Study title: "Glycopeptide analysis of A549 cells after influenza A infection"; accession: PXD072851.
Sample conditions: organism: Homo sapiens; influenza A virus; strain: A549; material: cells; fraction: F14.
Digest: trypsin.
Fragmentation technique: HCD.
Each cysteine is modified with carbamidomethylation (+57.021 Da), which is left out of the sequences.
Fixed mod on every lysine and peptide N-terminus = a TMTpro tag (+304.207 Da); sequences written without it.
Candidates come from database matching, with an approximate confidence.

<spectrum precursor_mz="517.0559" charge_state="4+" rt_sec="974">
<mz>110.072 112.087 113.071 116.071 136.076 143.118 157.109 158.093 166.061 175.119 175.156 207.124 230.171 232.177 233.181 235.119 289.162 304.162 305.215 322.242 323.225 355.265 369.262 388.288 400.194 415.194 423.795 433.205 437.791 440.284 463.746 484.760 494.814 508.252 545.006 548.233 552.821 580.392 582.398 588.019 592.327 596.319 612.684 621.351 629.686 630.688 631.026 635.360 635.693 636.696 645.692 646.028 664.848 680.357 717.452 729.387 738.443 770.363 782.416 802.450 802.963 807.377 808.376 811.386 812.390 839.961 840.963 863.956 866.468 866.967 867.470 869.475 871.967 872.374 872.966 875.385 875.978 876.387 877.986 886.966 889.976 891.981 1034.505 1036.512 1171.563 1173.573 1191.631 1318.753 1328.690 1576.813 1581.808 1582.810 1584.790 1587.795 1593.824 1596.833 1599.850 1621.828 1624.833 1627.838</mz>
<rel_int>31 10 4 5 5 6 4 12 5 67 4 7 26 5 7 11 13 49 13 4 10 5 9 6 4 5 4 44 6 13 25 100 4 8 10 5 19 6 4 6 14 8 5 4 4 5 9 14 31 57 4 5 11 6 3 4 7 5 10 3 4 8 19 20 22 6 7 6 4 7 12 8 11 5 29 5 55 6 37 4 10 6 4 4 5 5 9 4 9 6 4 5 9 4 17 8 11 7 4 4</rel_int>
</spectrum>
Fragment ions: 175.119 = y1+ +R; 304.162 = y2+ +E; 433.205 = y3+ +E; 548.233 = y4+ +D; 1191.631 = y8+; 596.319 = y8++; 1328.690 = y9+ +H; 664.848 = y9++; 369.262 = b1++ +K; 437.791 = b2++ +H; 494.814 = b4++ +GG; 545.006 = b7+++ +PKD; 588.019 = b8+++ +E; 157.109 = y1-H2O+; 158.093 = y1-NH3+; 415.194 = y3-H2O+; 110.072 = imm(H); 112.087 = imm(R-NH3); 305.215 = tag ion
Putative IDs:
1. KHGGPKDEER - 99%
Mods: only the fixed ones
Theoretical neutral mass: 2064.1898 Da
Matched intensity: 26%
Backbone bonds with an ion: 7 of 9
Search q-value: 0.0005
Protein match: Superoxide dismutase [Cu-Zn] (SOD1, P00441)
Position in protein: 71-80
Species: Homo sapiens
Precursor neutral mass: 2064.194 Da
Stretches of unproven order: P5-K6